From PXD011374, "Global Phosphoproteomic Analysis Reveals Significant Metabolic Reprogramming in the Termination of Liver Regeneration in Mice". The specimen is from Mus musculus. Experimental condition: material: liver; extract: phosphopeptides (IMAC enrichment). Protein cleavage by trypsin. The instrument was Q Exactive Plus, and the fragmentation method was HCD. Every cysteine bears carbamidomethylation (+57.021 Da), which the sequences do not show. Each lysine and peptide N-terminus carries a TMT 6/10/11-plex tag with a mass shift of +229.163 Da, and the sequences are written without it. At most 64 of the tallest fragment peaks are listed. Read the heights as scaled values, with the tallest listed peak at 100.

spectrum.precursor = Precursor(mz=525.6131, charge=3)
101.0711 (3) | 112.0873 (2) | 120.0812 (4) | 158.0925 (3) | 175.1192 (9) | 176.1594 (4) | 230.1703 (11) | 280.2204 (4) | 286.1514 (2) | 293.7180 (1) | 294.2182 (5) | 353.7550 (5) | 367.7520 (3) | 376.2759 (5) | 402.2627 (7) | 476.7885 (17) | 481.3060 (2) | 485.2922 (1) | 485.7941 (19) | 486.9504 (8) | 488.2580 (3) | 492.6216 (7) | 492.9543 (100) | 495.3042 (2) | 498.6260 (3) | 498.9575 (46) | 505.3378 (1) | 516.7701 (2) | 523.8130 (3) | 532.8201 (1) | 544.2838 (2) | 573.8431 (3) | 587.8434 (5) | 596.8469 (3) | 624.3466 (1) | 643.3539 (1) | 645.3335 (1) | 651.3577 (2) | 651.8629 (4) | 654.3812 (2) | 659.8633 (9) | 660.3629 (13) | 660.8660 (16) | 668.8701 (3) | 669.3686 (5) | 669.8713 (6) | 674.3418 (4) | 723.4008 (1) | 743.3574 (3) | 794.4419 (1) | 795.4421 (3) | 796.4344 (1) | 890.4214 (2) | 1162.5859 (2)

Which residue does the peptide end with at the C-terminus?
R = arginine.

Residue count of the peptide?
The peptide is 8 residues long.

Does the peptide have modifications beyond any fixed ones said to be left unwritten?
Yes. Mods: phosphorylation on S3.

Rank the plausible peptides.
  KFS[Phospho]WGQQR - 99%

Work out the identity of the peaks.
175.1192 [y1], 488.2580 [y4], 674.3418 [y5], 294.2182 [b1²⁺], 367.7520 [b2²⁺], 158.0925 [y1-NH3], 286.1514 [y2-NH3], 743.3574 [y6-H3PO4], 890.4214 [y7-H3PO4], 402.2627 [b3-H3PO4²⁺], 495.3042 [b4-H3PO4²⁺], 523.8130 [b5-H3PO4²⁺], 587.8434 [b6-H3PO4²⁺], 492.9543 [parent-H3PO4³⁺], 101.0711 [immonium Q], 112.0873 [immonium R-NH3], 120.0812 [immonium F], 230.1703 [tag ion]

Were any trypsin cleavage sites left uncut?
Missed after K1; count 1.